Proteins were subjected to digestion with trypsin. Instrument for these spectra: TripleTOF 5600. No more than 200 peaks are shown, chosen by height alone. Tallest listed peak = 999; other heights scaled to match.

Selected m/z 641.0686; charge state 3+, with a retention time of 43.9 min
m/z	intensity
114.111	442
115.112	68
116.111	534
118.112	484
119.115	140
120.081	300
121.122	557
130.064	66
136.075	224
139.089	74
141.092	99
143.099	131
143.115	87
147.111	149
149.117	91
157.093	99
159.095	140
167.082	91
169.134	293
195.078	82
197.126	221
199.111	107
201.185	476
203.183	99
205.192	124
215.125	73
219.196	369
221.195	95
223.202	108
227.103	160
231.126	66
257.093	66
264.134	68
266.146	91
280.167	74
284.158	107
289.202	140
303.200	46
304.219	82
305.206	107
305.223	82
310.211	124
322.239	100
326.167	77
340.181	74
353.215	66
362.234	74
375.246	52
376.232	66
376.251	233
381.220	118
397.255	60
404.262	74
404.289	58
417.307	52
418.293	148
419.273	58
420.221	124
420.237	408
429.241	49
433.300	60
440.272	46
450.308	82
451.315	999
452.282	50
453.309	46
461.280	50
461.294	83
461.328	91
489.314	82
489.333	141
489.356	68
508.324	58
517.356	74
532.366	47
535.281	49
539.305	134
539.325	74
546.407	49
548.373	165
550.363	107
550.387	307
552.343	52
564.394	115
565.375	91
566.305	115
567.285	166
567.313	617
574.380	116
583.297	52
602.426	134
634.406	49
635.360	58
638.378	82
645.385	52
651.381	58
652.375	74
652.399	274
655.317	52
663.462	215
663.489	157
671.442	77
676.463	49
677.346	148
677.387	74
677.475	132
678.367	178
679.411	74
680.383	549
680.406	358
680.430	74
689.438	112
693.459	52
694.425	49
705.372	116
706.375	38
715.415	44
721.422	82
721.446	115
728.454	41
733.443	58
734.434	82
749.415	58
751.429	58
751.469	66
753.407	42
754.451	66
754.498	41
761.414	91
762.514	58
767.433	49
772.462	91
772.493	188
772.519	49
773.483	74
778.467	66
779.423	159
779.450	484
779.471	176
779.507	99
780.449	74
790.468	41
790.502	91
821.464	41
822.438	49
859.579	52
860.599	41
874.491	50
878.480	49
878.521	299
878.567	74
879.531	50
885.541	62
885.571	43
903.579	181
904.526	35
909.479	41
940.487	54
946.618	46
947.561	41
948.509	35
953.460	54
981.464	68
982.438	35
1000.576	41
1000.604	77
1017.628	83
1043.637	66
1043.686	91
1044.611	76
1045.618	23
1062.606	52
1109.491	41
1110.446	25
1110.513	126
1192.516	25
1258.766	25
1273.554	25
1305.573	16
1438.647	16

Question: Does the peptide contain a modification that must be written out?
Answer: Yes (an iTRAQ 8-plex tag on the N-terminus and an iTRAQ 8-plex tag on K12).

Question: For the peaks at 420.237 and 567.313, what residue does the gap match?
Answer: gap=147.076; residue=phenylalanine (F); residue mass=147.068

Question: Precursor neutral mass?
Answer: In daltons, 1920.184, from (m/z − 1.00728) × 3.

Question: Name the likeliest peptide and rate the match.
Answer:
- (+304.21)-DFLVVPSPVLVK(+304.21) | 99%

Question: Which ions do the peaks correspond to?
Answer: 114.111 = reporter | 115.112 = reporter | 116.111 = reporter | 118.112 = reporter | 119.115 = reporter | 121.122 = reporter | 266.146 = VPS-H2O internal | 284.158 = VPS internal | 310.211 = PVL internal | 420.237 = b1 | 451.315 = y1 | 539.305 = a2 | 550.387 = y2 | 567.313 = b2 | 652.399 = a3 | 663.462 = y3 | 680.383 = b3 | 751.469 = y11++ | 779.450 = b4 | 780.449 = b4 13C | 859.579 = y5 | 878.521 = b5 | 879.531 = b5 13C | 946.618 = y6 | 1043.686 = y7 | 1044.611 = b7-H2O | 1045.618 = b7-H2O 13C | 1062.606 = b7

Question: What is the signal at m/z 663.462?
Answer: The peak at m/z 663.462 is y3: the last 3 residues (LVK), charge 1+.

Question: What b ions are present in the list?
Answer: b1, b2, b3, b4, b5 and b7.

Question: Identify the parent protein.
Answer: 1-phosphatidylinositol 4-kinase (PI4KA, A0ABI8ADM1), residues 515 to 526.

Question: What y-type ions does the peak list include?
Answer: y1, y2, y3, y5, y6, y7 and y11.